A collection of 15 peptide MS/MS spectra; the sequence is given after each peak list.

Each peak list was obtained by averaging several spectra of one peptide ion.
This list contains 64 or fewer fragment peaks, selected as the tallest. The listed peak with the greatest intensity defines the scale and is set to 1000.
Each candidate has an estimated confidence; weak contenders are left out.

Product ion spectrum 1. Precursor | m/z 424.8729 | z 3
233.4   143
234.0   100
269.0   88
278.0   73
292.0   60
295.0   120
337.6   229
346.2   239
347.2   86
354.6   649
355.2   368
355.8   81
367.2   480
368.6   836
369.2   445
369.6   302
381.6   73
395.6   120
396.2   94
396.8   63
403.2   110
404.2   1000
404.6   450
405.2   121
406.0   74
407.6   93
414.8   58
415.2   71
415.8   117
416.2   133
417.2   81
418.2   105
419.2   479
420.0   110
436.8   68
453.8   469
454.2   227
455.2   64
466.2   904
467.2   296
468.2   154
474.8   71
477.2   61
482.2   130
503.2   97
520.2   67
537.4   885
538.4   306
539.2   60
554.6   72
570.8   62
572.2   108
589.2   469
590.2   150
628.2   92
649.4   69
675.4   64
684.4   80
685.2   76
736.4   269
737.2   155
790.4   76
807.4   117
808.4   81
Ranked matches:
#1 MTQNNFAVGYK, probability 99%
Theoretical neutral mass: 1271.5969 Da | Backbone bonds with an ion: 5 of 10 | Residues the ladder does not order: M1-N5, Y10-K11
Assignments:
367.2  y3+
368.6  b6++
404.2  b7++
419.2  parent-H2O+++
453.8  b8++
466.2  y4+
467.2  y4+ isotope
482.2  b9++
537.4  y5+
538.4  y5+ isotope
589.2  b5+
590.2  b5+ isotope
684.4  y6+
736.4  b6+
790.4  b7-NH3+
807.4  b7+

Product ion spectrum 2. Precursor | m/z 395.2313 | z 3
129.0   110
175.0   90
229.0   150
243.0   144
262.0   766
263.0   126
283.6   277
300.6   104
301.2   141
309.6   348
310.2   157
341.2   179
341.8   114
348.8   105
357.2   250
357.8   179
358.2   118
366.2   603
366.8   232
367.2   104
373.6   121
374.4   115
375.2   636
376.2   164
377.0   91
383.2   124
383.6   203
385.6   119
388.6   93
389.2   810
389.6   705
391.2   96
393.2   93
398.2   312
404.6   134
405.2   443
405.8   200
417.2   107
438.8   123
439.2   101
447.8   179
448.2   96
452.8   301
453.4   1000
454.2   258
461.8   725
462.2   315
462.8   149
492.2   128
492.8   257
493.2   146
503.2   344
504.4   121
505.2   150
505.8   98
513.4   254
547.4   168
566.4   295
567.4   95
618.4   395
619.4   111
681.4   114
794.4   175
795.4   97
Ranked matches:
#1 KAPGVLDQISR, probability 99%
Theoretical neutral mass: 1182.6721 Da | Backbone bonds with an ion: 7 of 10 | Residues the ladder does not order: K1-A2, P3-V5
Assignments:
175.0  y1+
262.0  y2+
283.6  b6++
309.6  y5++
341.2  b7++
357.2  y3-H2O+ or y6-H2O++
366.2  y6++
375.2  y3+
376.2  y3+ isotope
389.2  parent-H2O+++
405.2  b8++
452.8  b9-H2O++
453.4  b5+
454.2  b5+ isotope
461.8  b9++
492.8  y9++
503.2  y4+
504.4  y4+ isotope
505.2  b10++
566.4  b6+
567.4  b6+ isotope
618.4  y5+
619.4  y5+ isotope
681.4  b7+

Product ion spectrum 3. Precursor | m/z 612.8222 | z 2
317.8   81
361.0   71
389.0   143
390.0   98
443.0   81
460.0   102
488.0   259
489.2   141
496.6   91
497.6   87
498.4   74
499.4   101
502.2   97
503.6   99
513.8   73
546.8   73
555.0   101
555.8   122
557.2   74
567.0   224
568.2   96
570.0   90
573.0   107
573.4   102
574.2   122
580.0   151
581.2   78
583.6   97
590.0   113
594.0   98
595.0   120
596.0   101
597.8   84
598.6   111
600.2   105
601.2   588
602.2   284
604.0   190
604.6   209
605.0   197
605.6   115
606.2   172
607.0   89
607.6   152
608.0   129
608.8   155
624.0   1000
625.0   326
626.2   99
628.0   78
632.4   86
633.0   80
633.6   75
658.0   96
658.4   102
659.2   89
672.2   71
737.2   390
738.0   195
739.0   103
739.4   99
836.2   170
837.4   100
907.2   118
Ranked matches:
#1 FAVAVLGDYNR, probability 99%
Theoretical neutral mass: 1223.6299 Da | Backbone bonds with an ion: 6 of 10 | Residues the ladder does not order: F1-A2, D8-R11
Assignments:
361.0  a4+
389.0  b4+
488.0  b5+
503.6  y9++
567.0  y4+
601.2  b6+
602.2  b6+ isotope
624.0  y5+
625.0  y5+ isotope
737.2  y6+
836.2  y7+
907.2  y8+

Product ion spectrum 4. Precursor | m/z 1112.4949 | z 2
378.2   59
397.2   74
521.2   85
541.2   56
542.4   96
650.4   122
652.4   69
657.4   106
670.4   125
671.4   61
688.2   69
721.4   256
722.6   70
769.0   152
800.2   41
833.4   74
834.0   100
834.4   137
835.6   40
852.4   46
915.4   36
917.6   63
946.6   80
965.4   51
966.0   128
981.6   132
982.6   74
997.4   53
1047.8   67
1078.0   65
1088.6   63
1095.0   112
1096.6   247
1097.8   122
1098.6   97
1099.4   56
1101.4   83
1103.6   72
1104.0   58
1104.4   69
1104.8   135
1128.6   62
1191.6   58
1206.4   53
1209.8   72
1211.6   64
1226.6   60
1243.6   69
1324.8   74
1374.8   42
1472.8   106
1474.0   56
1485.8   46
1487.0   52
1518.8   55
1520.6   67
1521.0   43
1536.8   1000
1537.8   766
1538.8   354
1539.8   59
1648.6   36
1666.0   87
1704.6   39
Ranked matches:
#1 MYTYEPDDIDFLAENM(ox)IK, probability 99%
Theoretical neutral mass: 2222.9752 Da | Backbone bonds with an ion: 10 of 17 | Residues the ladder does not order: M1-Y4, P6-D7, N15-K18
Assignments:
378.2  b3-H2O+
521.2  y4+
541.2  b4-H2O+
650.4  y5+
670.4  b5-H2O+
671.4  b5-H2O+ isotope
688.2  b5+
721.4  y6+
722.6  y6+ isotope
769.0  y13++
833.4  y14++
834.4  y7+
835.6  y7+ isotope
981.6  y8+
982.6  y8+ isotope
997.4  b8-H2O+
1096.6  y9+
1103.6  parent-H2O++
1128.6  b9+
1191.6  y10-H2O+
1209.8  y10+
1243.6  b10+
1324.8  y11+
1485.8  b12-H2O+
1487.0  b12-H2O+ isotope
1518.8  y13-H2O+
1536.8  y13+
1537.8  y13+ isotope
1666.0  y14+

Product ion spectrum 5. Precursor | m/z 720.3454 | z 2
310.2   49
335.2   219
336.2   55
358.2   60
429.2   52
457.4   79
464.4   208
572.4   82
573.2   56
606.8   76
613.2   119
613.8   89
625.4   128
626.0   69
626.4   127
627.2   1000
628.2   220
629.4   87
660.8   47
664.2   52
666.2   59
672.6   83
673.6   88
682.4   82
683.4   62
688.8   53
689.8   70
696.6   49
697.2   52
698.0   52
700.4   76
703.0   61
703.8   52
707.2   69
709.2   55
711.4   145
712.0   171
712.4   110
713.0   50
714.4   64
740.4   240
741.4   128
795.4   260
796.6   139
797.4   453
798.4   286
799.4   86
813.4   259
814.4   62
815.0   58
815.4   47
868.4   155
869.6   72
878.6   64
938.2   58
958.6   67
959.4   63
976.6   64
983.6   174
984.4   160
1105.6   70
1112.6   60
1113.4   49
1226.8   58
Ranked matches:
#1 LTLEDAGIYEC(cam)R, probability 99%
Theoretical neutral mass: 1438.6762 Da | Backbone bonds with an ion: 9 of 11 | Residues the ladder does not order: L1-T2, C11-R12
Assignments:
310.2  b3-H2O+
335.2  y2+
429.2  a4+
457.4  b4+
464.4  y3+
572.4  b5+
613.2  y10++
625.4  b6-H2O+
627.2  y4+
628.2  y4+ isotope
682.4  b7-H2O+
700.4  b7+
711.4  parent-H2O++
740.4  y5+
741.4  y5+ isotope
795.4  b8-H2O+
796.6  b8-H2O+ isotope
797.4  y6+
798.4  y6+ isotope
813.4  b8+
814.4  b8+ isotope
868.4  y7+
869.6  y7+ isotope
958.6  b9-H2O+
976.6  b9+
983.6  y8+
1105.6  b10+
1112.6  y9+
1113.4  y9+ isotope

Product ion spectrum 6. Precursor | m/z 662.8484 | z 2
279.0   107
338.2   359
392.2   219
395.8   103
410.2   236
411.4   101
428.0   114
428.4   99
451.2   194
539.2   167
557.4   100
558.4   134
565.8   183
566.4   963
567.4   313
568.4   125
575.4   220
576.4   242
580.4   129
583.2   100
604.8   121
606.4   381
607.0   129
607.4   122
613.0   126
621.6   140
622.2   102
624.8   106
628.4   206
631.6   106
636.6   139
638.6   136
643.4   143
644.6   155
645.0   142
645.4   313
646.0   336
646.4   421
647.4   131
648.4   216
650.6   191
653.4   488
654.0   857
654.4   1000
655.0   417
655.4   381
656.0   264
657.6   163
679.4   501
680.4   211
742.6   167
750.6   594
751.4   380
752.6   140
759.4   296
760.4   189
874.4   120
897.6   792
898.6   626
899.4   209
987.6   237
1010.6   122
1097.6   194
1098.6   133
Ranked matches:
#1 (ac)-ANSLFALDLYR, probability 99%
Theoretical neutral mass: 1323.6823 Da | Backbone bonds with an ion: 9 of 10 | Residues the ladder does not order: Y10-R11
Assignments:
338.2  y2+
410.2  b4-H2O+
428.4  b4+
451.2  y3+
557.4  b5-H2O+
558.4  b5-NH3+
566.4  y4+
567.4  y4+ isotope
575.4  b5+
606.4  y10++
628.4  b6-H2O+
646.4  b6+
647.4  b6+ isotope
654.0  parent-H2O++
679.4  y5+
680.4  y5+ isotope
750.6  y6+
759.4  b7+
760.4  b7+ isotope
897.6  y7+
987.6  b9+
1010.6  y8+
1097.6  y9+
1098.6  y9+ isotope

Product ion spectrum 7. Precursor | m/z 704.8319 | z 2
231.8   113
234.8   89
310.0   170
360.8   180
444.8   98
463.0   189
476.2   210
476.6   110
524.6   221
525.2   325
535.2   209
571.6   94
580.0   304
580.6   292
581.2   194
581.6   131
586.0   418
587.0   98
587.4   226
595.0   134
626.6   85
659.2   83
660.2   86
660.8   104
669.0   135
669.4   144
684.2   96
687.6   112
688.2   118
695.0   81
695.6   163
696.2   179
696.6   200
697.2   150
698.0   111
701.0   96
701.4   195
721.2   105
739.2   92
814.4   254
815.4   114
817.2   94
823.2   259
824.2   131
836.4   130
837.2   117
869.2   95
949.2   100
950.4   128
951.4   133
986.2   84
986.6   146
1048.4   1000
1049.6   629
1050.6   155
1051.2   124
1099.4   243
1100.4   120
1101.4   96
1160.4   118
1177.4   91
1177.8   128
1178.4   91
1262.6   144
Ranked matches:
#1 AC(cam)EPHLDYIYK, probability 99%
Theoretical neutral mass: 1407.6493 Da | Backbone bonds with an ion: 10 of 10 | Residues the ladder does not order: none
Assignments:
231.8  b2+
310.0  y2+
360.8  b3+
476.2  y7++
525.2  y8++
586.0  y4+
587.0  y4+ isotope
595.0  b5+
669.4  y10++
684.2  y5-NH3+
695.6  parent-H2O++
701.4  y5+
814.4  y6+
815.4  y6+ isotope
823.2  b7+
824.2  b7+ isotope
951.4  y7+
986.2  b8+
1048.4  y8+
1049.6  y8+ isotope
1099.4  b9+
1100.4  b9+ isotope
1160.4  y9-NH3+
1177.4  y9+
1262.6  b10+

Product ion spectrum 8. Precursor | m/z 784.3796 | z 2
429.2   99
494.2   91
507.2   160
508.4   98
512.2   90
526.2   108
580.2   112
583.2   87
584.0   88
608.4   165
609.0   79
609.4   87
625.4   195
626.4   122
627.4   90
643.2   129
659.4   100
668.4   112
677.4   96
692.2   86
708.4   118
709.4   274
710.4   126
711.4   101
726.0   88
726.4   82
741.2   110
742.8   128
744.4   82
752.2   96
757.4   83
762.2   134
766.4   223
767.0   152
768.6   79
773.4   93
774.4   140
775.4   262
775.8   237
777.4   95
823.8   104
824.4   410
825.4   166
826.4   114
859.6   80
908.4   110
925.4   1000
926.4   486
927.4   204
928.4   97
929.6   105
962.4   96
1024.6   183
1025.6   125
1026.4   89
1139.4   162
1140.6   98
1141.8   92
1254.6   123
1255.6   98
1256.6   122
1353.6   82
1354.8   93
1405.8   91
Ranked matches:
#1 LTVDDVTDTTC(cam)SLK, probability 99%
Theoretical neutral mass: 1566.7447 Da | Backbone bonds with an ion: 9 of 13 | Residues the ladder does not order: L1-T2, C11-K14
Assignments:
429.2  b4+
507.2  y4+
526.2  b5-H2O+
608.4  y5+
625.4  b6-H2O+
643.2  b6+
677.4  y12++
709.4  y6+
710.4  y6+ isotope
726.4  b7-H2O+
744.4  b7+
775.4  parent-H2O++
824.4  y7+
825.4  y7+ isotope
859.6  b8+
908.4  y8-NH3+
925.4  y8+
926.4  y8+ isotope
1024.6  y9+
1025.6  y9+ isotope
1139.4  y10+
1140.6  y10+ isotope
1254.6  y11+
1255.6  y11+ isotope
1353.6  y12+

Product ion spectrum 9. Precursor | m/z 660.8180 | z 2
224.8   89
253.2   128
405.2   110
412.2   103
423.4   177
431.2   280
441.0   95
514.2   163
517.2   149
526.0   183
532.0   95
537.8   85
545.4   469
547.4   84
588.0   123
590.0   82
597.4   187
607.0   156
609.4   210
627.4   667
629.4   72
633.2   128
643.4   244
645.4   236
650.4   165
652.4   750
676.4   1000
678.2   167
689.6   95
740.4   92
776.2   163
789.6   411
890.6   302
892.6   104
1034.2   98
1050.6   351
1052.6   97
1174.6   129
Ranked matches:
#1 (ac)-LDC(cam)TIMNGNLK, probability 99%
Theoretical neutral mass: 1319.6214 Da | Backbone bonds with an ion: 6 of 10 | Residues the ladder does not order: L1-D2, N7-L10
Assignments:
253.2  b2-H2O+
431.2  b3+
514.2  b4-H2O+
526.0  y9++
545.4  y5+
627.4  b5-H2O+
645.4  b5+
676.4  y6+
789.6  y7+
890.6  y8+
1050.6  y9+
1174.6  b10+

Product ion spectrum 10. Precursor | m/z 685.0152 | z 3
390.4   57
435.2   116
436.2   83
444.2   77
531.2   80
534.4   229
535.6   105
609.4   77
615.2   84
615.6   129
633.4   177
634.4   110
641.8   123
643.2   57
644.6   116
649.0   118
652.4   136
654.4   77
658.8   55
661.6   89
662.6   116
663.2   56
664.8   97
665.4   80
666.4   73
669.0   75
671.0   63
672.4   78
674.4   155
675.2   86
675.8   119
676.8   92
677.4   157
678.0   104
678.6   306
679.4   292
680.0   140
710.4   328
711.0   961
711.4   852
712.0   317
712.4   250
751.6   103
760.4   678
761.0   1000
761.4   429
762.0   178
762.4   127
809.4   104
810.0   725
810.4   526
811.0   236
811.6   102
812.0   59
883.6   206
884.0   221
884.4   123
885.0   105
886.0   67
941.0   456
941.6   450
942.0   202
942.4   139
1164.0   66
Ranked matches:
#1 ATDFVVPGPGTVEM(ox)TYKPK, probability 98%
Theoretical neutral mass: 2052.0238 Da | Backbone bonds with an ion: 7 of 18 | Residues the ladder does not order: G8-K19
Assignments:
435.2  b4+
534.4  b5+
535.6  b5+ isotope
633.4  b6+
661.6  y18+++
662.6  y12++
711.0  y13++
810.0  y15++
883.6  y16++
941.0  y17++

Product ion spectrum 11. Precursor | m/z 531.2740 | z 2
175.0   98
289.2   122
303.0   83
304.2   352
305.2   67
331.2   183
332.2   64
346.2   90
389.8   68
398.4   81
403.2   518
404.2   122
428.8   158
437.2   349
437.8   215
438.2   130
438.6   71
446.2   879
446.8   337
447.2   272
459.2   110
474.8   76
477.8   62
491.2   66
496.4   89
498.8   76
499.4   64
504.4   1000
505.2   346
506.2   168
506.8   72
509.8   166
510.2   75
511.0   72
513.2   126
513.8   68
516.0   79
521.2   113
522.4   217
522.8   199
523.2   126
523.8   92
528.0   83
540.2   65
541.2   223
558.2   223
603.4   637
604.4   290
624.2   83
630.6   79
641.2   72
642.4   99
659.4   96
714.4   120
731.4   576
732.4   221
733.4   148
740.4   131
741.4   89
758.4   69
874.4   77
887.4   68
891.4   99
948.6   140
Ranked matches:
#1 LGC(cam)QVTVER, probability 99%
Theoretical neutral mass: 1060.5335 Da | Backbone bonds with an ion: 8 of 8 | Residues the ladder does not order: none
Assignments:
175.0  y1+
304.2  y2+
331.2  b3+
403.2  y3+
404.2  y3+ isotope
446.2  y7++
459.2  b4+
474.8  y8++
504.4  y4+
505.2  y4+ isotope
522.4  parent-H2O++
540.2  b5-H2O+
541.2  b5-NH3+
558.2  b5+
603.4  y5+
604.4  y5+ isotope
641.2  b6-H2O+
642.4  b6-NH3+
659.4  b6+
714.4  y6-NH3+
731.4  y6+
732.4  y6+ isotope
740.4  b7-H2O+
758.4  b7+
874.4  y7-NH3+
887.4  b8+
891.4  y7+
948.6  y8+

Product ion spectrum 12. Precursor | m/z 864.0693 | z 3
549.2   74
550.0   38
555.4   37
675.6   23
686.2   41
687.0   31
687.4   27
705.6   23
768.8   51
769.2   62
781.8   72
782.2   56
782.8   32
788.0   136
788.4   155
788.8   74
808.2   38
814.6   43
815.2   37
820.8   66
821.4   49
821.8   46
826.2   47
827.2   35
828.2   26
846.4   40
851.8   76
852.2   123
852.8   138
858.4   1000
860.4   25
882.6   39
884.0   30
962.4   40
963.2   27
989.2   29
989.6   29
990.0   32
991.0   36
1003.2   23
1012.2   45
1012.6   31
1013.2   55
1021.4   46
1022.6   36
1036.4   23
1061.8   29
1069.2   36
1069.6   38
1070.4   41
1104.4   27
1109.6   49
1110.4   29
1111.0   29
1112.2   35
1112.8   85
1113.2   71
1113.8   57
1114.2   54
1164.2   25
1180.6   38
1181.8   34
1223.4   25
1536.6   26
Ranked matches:
#1 EVHSC(cam)NVLDGAWIFFEHPNYR, probability 99%
Theoretical neutral mass: 2589.1859 Da | Backbone bonds with an ion: 9 of 20 | Residues the ladder does not order: E1-V2, N6-D9, G10-I13, F15-E16, P18-R21
Assignments:
549.2  y4+
686.2  y5+
768.8  y12++
788.4  y19+++
858.4  parent-H2O+++
962.4  y7+
989.6  y16++
1021.4  b17++
1036.4  b9-H2O+
1069.6  y17++
1109.6  y8+
1110.4  y8+ isotope
1112.8  y18++
1536.6  y12+

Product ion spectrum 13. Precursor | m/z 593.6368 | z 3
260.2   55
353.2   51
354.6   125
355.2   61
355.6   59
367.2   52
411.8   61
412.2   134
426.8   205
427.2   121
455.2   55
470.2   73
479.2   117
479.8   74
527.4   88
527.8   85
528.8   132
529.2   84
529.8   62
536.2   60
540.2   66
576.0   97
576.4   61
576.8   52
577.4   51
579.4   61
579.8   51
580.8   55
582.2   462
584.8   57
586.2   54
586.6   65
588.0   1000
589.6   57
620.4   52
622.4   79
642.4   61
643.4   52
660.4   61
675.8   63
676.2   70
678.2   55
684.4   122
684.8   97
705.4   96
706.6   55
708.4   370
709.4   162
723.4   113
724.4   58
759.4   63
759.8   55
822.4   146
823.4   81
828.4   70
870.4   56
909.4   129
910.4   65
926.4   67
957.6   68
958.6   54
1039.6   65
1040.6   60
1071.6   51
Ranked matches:
#1 QGLLPLTFSNPADYDK, probability 90%
Theoretical neutral mass: 1777.8887 Da | Backbone bonds with an ion: 9 of 15 | Residues the ladder does not order: Q1-L4, P5-L6, D13-Y14, D15-K16
Assignments:
354.6  y6++
412.2  b4+
426.8  b8-H2O++
455.2  y8++
479.2  b9++
527.4  b10-H2O++
528.8  y9++
540.2  y4+
576.0  b11-H2O++
579.4  y10++
584.8  b11++
588.0  parent-H2O+++
620.4  b12++
622.4  b6+
684.4  y12++
705.4  b7-H2O+
706.6  b7-H2O+ isotope
708.4  y6+
709.4  y6+ isotope
723.4  b7+
724.4  b7+ isotope
759.4  b14++
822.4  y7+
823.4  y7+ isotope
909.4  y8+
910.4  y8+ isotope
957.6  b9+
1071.6  b10+

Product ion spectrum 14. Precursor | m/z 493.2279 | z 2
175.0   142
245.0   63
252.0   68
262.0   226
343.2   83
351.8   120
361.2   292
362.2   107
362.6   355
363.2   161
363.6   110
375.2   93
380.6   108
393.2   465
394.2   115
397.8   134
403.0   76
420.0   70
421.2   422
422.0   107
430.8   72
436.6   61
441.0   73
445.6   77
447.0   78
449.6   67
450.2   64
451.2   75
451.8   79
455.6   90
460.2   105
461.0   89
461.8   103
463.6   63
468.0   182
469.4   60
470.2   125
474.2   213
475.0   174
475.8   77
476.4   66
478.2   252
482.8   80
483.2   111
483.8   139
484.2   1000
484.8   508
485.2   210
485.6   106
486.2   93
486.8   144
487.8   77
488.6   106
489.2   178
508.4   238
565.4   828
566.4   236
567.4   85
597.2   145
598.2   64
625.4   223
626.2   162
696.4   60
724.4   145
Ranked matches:
#1 Q(pyro)DGHGFVSR, probability 99%
Theoretical neutral mass: 984.4413 Da | Backbone bonds with an ion: 6 of 8 | Residues the ladder does not order: Q1-G3
Assignments:
175.0  y1+
262.0  y2+
351.8  y6++
361.2  y3+
362.6  b7++
421.2  b4+
450.2  a5+
460.2  b5-H2O+
478.2  b5+
484.2  parent-H2O++
508.4  y4+
565.4  y5+
566.4  y5+ isotope
625.4  b6+
696.4  a7+
724.4  b7+

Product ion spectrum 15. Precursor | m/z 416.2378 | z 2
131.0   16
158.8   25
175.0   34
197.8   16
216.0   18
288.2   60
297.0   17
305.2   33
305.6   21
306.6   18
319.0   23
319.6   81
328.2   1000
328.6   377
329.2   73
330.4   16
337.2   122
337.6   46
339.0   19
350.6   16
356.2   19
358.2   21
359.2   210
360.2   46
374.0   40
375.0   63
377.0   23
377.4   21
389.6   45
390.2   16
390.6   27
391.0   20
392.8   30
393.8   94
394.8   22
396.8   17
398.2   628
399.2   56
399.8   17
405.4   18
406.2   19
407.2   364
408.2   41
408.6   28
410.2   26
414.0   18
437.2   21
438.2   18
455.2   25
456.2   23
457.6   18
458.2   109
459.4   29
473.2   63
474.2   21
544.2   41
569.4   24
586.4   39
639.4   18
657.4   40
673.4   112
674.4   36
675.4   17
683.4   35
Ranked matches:
#1 ASSQVALR, probability 99%
Theoretical neutral mass: 830.4610 Da | Backbone bonds with an ion: 6 of 7 | Residues the ladder does not order: A1-S2
Assignments:
175.0  y1+
288.2  y2+
328.2  y6-H2O++
337.2  y6++
359.2  y3+
360.2  y3+ isotope
407.2  parent-H2O++
455.2  b5-H2O+
458.2  y4+
459.4  y4+ isotope
473.2  b5+
474.2  b5+ isotope
544.2  b6+
569.4  y5-NH3+
586.4  y5+
657.4  b7+
673.4  y6+
674.4  y6+ isotope

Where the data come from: The sample comes from Danio rerio. Fragmented using CID. Fragment tolerance: 0.5 m/z.